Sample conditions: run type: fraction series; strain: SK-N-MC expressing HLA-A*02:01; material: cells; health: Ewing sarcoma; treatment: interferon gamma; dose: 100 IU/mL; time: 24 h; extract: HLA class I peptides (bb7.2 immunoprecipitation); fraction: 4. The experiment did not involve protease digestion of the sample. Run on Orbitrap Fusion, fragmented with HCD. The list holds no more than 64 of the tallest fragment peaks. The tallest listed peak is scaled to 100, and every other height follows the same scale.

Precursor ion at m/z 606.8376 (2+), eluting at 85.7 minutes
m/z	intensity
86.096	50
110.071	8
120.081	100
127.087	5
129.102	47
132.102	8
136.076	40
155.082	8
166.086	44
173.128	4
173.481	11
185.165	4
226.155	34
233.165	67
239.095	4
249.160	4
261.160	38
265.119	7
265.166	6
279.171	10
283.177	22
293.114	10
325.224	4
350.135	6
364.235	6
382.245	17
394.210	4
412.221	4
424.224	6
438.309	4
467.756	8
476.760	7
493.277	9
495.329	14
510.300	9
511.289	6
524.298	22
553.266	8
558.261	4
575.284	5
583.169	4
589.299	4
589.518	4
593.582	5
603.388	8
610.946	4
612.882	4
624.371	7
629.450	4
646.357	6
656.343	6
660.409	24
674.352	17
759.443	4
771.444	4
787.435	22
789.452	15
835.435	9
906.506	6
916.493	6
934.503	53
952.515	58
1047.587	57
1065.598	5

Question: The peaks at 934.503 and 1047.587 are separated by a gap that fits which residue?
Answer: That is a gap of 113.084, so it matches leucine or isoleucine (L/I) (residue mass 113.084).

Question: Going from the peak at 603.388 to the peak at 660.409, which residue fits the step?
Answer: Gap: 57.021 | Match: glycine (G) | Residue mass: 57.021

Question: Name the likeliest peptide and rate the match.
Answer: FLYEGPKVIF
Assignment confidence: secure

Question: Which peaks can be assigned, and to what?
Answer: 86.096 L/I immonium, 120.081 F immonium, 127.087 internal-GP-CO, 136.076 Y immonium, 155.082 internal-GP, 166.086 y(1), 226.155 internal-PK, 233.165 a(2), 261.160 b(2), 265.119 internal-YE-CO, 279.171 y(2), 283.177 internal-GPK, 293.114 internal-YE, 325.224 internal-PKV, 350.135 internal-YEG, 382.245 internal-GPKV, 412.221 internal-EGPK, 424.224 b(3), 438.309 internal-PKVI, 467.756 b(8)^2+, 476.760 y(8)^2+, 524.298 b(9)^2+, 553.266 b(4), 603.388 y(5), 660.409 y(6), 771.444 y(7)-H2O, 789.452 y(7), 835.435 b(7), 906.506 a(8), 916.493 b(8)-H2O, 934.503 b(8), 952.515 y(8), 1047.587 b(9), 1065.598 y(9)

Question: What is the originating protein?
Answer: TBC1 domain family member 2B (TBC1D2B, Q9UPU7), residues 852 to 861.

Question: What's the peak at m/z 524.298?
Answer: m/z 524.298 is labelled b(9)^2+, which refers to the first 9 residues (FLYEGPKVI), charge 2+.